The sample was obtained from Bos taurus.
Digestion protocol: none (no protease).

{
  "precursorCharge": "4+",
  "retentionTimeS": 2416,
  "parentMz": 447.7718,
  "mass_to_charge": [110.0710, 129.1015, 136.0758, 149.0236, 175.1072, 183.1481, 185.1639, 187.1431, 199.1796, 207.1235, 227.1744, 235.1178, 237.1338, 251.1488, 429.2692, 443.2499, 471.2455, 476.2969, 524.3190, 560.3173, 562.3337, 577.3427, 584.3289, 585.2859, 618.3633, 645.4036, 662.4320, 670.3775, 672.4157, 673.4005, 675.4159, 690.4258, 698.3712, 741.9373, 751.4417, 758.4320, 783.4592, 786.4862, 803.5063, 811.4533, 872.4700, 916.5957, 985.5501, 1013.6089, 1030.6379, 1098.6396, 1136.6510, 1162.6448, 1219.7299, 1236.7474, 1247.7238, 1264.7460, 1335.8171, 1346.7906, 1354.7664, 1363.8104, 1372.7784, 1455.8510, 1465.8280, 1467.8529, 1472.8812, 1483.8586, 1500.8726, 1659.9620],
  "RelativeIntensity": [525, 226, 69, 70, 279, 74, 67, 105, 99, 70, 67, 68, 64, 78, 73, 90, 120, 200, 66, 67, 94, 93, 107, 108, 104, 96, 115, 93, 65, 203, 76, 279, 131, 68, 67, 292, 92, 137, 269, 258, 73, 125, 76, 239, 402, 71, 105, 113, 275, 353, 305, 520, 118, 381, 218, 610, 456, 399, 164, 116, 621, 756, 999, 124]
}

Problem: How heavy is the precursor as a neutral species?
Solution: With 1.00728 as the proton mass, (m/z − 1.00728) × 4 = 1787.058 Da.

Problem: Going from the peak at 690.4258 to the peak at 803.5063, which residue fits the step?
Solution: The distance between the peaks is 113.0805, which fits the residue mass of leucine or isoleucine (L/I), 113.0841.

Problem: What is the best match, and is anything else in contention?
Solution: KPIHTIILNPHVHLVG - almost certain

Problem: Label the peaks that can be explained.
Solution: 1500.8726 b13, 1483.8586 b13-NH3, 1472.8812 a13, 1363.8104 b12, 110.0710 H immonium, 1264.7460 b11, 1030.6379 b9, 1346.7906 b12-NH3, 1236.7474 a11, 1247.7238 b11-NH3, 758.4320 y7, 175.1072 y2, 690.4258 b6, 803.5063 b7, 1013.6089 b9-NH3, 673.4005 b6-NH3, 476.2969 b4, 786.4862 b7-NH3, 916.5957 b8, 1659.9620 y15, 471.2455 int(PHVH), 1335.8171 a12, 662.4320 a6, 584.3289 int(PHVHL), 199.1796 int(II-CO), 562.3337 int(PIHTI), 577.3427 b5, 251.1488 int(IH), 985.5501 y9, 675.4159 int(PIHTII), 872.4700 y8, 1098.6396 y10, 207.1235 int(PH-CO), 741.9373 b13-H2O^2+, 235.1178 int(PH), 560.3173 b5-NH3, 227.1744 int(II), 524.3190 y5, 672.4157 b6-H2O, 237.1338 int(HV)